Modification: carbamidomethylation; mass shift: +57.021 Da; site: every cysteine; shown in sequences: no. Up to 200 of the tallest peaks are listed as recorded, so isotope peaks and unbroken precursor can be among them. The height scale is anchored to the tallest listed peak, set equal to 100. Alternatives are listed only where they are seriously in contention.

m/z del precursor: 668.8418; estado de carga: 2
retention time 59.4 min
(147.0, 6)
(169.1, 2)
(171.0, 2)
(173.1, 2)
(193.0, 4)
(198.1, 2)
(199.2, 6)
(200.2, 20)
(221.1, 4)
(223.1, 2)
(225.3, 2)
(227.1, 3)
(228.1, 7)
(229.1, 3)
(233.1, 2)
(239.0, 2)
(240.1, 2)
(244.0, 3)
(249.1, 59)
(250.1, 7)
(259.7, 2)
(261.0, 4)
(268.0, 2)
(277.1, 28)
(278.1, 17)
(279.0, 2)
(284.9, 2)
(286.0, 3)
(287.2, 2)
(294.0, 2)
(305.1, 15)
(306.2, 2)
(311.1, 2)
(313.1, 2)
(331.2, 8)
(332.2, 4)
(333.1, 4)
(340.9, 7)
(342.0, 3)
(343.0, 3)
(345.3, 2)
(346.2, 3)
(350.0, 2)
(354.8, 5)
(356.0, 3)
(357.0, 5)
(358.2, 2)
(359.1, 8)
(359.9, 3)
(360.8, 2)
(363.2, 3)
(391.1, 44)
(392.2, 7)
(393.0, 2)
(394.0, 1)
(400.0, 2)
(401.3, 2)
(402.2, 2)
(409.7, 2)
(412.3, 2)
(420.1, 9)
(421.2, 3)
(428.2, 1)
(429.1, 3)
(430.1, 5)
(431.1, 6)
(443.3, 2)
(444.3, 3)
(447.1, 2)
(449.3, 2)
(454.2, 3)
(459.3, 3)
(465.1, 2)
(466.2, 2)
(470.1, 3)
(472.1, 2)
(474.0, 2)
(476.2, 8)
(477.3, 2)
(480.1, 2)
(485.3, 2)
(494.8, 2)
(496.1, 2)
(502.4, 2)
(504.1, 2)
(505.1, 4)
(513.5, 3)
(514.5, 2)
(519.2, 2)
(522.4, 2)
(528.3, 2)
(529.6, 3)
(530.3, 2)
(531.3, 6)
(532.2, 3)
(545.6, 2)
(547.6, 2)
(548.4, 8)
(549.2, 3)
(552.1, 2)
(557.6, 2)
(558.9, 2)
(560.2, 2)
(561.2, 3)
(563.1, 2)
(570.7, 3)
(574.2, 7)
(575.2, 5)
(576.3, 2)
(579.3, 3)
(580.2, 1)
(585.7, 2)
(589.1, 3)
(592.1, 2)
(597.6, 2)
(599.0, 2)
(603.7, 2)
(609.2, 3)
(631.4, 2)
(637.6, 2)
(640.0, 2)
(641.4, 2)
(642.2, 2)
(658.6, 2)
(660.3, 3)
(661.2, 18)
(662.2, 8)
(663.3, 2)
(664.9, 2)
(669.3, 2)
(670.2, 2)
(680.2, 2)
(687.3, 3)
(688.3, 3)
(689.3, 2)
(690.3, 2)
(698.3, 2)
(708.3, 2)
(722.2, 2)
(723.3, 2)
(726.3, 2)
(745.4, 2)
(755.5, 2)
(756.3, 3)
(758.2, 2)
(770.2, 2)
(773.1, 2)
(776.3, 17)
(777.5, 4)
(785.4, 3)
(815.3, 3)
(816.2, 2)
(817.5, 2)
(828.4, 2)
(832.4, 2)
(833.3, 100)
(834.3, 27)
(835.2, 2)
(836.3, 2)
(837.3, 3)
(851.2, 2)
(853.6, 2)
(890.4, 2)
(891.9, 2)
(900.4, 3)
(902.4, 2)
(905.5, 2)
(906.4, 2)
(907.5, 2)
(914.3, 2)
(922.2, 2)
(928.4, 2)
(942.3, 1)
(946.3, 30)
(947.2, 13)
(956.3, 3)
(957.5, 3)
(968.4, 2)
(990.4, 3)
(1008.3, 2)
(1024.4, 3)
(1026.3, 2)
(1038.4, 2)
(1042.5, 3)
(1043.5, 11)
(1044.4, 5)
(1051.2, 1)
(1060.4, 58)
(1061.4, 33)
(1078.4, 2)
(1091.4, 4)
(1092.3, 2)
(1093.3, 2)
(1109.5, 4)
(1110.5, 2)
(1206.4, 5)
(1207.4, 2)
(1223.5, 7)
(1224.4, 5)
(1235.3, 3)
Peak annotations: {"147.0": "y(1)", "305.1": "y(3)", "420.1": "y(4)", "661.2": "y(6)", "331.2": "y(6)++", "776.3": "y(7)", "833.3": "y(8)", "946.3": "y(9)", "1060.4": "y(10)", "1223.5": "y(11)", "277.1": "b(2)", "391.1": "b(3)", "561.2": "b(5)", "815.3": "y(8)-H2O", "1042.5": "y(10)-H2O", "1043.5": "y(10)-NH3", "249.1": "a(2)", "363.2": "a(3)", "476.2": "a(4)", "392.2": "b(3) iso1", "421.2": "y(4) iso1", "662.2": "y(6) iso1", "834.3": "y(8) iso1", "947.2": "y(9) iso1", "1044.4": "y(10)-NH3 iso1", "1061.4": "y(10) iso1", "1224.4": "y(11) iso1"}
Candidate: IYNIGDIQDGTK (near certain)
PTMs: none
Calculated monoisotopic mass: 1335.6670 Da
Error: +1.5 ppm
Cleavages seen: 9 of 11
Taxon: Filifactor alocis
Precursor neutral mass: 1335.669 Da

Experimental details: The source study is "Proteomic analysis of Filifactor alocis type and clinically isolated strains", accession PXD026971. This one is from Filifactor alocis. Conditions of this sample: material: cells; medium: fastidious anaerobe agar; time: 3 days; extract: tryptic digest (PreOmics iST). Peptides were produced with trypsin as the protease. Fragment spectra were generated by HCD and measured on Orbitrap Fusion. Fragments were measured at unit resolution, so match them within 0.5 m/z.